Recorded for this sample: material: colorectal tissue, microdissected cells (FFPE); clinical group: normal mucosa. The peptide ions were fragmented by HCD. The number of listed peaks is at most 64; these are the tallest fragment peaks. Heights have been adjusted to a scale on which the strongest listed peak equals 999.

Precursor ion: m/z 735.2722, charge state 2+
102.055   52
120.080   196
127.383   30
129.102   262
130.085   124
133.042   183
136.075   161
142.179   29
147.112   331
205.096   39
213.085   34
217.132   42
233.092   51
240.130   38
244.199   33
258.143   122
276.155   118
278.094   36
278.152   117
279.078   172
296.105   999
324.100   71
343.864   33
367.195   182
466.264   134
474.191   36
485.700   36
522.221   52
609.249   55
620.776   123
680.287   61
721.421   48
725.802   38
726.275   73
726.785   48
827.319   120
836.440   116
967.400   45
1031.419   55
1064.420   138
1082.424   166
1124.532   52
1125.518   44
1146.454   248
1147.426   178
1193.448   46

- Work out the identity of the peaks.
  296.105 a2, 147.112 y1, 129.102 y1-H2O, 1146.454 y10, 120.080 imm F, 133.042 a1, 136.075 imm Y, 130.085 y1-NH3, 827.319 y7, 278.152 y2, 726.275 precursor-H2O++, 324.100 b2, 680.287 y6, 1031.419 y9, 609.249 y5, 102.055 imm E, 522.221 y4, 205.096 int GF

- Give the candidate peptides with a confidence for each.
  C[+57.0215]YDGFM[+15.9949]ASEDMK
How sure: 99%